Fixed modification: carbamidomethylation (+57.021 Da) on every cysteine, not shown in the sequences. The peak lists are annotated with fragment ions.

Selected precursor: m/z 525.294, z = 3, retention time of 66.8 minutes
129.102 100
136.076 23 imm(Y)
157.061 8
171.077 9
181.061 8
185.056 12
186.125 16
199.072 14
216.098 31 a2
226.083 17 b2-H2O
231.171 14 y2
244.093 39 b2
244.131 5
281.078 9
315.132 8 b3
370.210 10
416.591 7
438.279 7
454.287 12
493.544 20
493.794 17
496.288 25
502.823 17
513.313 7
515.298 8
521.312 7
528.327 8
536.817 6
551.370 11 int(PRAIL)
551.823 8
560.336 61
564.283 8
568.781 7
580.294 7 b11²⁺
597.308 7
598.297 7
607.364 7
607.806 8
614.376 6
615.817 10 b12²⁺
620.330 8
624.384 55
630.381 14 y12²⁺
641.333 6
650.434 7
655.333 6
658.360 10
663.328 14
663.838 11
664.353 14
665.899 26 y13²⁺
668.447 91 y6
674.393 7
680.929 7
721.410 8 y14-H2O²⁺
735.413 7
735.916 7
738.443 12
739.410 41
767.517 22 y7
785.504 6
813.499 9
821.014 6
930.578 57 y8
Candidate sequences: {"NEASGGKYVPRAILV": "very high, 99%"}
Molecular formula: C70H116N20O21 | Monoisotopic mass: 1572.8624 Da | Intensity explained: 36% | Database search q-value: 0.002 | Neutral mass: 1572.860 Da | Specificity: one end was not made by the enzyme

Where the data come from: Species of origin: Trichoplusia ni. Sample details: strain: High Five cells; material: purified recombinant human UBR4/KCMF1/CALM1 complex with copurified insect proteins; extract: HisTrap affinity and size-exclusion purification. Protease used: Asp-N. For these measurements the instrument was Orbitrap Exploris 480 and fragmentation was done by HCD.